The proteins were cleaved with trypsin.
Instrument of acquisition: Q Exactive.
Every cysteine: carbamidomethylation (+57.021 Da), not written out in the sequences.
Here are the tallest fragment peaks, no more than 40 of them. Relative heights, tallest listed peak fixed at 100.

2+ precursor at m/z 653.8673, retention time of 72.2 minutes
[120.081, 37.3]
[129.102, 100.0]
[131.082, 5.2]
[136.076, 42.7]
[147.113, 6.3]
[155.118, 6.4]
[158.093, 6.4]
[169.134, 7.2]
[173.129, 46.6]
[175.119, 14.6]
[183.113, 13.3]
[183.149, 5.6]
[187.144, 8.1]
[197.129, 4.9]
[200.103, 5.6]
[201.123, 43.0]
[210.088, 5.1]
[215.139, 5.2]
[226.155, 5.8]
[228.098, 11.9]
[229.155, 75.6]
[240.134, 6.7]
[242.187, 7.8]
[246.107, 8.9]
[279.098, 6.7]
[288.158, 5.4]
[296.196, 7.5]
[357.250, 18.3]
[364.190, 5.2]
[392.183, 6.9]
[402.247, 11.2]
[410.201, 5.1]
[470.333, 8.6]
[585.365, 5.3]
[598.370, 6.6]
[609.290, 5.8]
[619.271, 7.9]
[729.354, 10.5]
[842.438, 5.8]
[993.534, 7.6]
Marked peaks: 136.076 imm. Y; 173.129 a2+; 183.113 b2-H2O+; 201.123 b2+; 226.155 internal KP; 228.098 internal SGT-H2O; 229.155 y2+; 242.187 internal LK; 246.107 internal SGT; 279.098 internal YD; 296.196 b3-H2O+; 357.250 y3+; 392.183 internal YDL; 470.333 y4+; 585.365 y5+; 993.534 y9+
Best hit: LSISGTYDLKPL
Posterior probability: 0.99
Lower-ranked matches: nothing close
Calculated monoisotopic mass: 1305.7180 Da
Mass error: +1.6 ppm
Bond coverage: 6 of 11
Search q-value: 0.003
Cleavage: one end was not made by the enzyme
Residues whose order the peaks leave open: L1-S2, S4-Y7, P11-L12